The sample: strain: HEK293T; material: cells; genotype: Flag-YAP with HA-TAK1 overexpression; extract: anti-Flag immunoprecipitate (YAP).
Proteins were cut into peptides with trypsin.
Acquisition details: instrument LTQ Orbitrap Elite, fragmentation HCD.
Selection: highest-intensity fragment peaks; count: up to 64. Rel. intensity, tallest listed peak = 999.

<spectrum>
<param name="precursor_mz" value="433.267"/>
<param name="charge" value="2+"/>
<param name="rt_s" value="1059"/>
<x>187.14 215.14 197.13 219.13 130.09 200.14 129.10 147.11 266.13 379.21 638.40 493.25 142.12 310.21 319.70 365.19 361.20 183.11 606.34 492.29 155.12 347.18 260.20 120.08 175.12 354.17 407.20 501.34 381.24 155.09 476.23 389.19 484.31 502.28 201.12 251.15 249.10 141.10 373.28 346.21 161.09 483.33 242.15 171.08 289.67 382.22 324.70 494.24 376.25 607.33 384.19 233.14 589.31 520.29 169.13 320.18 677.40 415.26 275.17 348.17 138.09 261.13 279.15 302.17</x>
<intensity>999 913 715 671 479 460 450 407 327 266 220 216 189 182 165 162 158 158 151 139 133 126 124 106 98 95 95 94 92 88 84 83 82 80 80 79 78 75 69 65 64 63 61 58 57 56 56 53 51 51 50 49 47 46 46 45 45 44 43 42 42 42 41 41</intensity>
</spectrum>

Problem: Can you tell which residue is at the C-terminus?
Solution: K = lysine.

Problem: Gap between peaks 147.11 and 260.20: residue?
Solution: Gap: 113.09 | Match: leucine or isoleucine (L/I) | Residue mass: 113.08

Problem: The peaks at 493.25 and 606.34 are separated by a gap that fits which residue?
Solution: The gap amounts to 113.09; the matching residue is leucine or isoleucine (L/I) at residue mass 113.08.

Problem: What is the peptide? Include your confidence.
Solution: NLHQLLK
Confidence: 0.99
Other possibilities: n/a

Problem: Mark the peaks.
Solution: [(130.09, "y1-17"), (200.14, "a2"), (129.10, "y1-18"), (147.11, "y1"), (379.21, "internal LHQ"), (638.40, "y5"), (493.25, "b4"), (319.70, "y5^2+"), (365.19, "b3"), (606.34, "b5"), (492.29, "internal LHQL"), (347.18, "b3-18"), (260.20, "y2"), (501.34, "y4"), (476.23, "b4-17"), (484.31, "y4-17"), (373.28, "y3"), (483.33, "y4-18"), (376.25, "y6^2+"), (589.31, "b5-17"), (348.17, "b3-17")]

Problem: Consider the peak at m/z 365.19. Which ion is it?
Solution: Peak m/z 365.19 -> b3: the first 3 residues (NLH), charge 1+.

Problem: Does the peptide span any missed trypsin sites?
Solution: Zero missed sites.

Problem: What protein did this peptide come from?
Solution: Afadin- and alpha-actinin-binding protein (SSX2IP, Q9Y2D8), residues 168 to 174 (not unique: other genes encoding it, 1).